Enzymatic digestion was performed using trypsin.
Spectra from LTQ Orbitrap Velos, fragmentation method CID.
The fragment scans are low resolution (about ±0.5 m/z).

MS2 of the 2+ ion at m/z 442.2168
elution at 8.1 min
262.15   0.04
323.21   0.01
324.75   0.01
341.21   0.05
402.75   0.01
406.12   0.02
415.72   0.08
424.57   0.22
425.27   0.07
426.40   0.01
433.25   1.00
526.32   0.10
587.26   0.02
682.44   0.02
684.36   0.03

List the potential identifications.
1) QAGTTYSR [0.99]

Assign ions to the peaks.
262.15 y2, 425.27 y3, 526.32 y4, 684.36 y6, 341.21 b4-NH3, 433.25 p-H2O^2, 426.40 y3 isotope

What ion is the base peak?
Peak m/z 433.25 -> p-H2O^2: the whole peptide after loss of water.

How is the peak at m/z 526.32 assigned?
That peak, m/z 526.32, is y4: the last 4 residues (TYSR), charge 1+.